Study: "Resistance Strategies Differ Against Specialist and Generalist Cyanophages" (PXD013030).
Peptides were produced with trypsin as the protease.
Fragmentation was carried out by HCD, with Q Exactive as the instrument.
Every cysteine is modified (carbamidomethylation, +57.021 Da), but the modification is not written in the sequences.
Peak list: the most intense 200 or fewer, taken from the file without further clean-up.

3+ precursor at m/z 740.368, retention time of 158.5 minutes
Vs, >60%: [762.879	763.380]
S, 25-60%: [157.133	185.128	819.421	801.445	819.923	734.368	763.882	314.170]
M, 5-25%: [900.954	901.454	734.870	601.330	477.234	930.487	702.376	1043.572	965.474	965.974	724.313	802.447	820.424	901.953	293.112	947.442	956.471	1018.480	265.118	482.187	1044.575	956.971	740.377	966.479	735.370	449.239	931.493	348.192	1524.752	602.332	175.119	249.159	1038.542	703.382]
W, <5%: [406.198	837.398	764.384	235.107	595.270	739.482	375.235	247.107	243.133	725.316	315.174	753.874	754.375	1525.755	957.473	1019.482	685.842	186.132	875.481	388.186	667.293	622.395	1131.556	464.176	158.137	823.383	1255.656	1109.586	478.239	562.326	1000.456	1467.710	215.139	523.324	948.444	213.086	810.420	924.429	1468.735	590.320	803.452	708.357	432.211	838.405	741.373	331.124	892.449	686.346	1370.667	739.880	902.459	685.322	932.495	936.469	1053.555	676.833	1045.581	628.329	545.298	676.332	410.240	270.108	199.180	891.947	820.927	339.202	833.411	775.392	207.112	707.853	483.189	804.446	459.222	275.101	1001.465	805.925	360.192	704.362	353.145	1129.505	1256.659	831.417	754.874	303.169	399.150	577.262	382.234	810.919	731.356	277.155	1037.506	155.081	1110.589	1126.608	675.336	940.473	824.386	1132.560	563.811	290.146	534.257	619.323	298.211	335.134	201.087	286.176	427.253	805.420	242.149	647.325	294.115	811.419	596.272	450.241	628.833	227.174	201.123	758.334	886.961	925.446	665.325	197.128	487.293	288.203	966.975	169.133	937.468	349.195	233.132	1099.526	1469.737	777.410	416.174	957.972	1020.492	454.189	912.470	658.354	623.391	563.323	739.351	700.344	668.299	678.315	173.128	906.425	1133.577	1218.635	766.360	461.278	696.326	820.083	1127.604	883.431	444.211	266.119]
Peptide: unassigned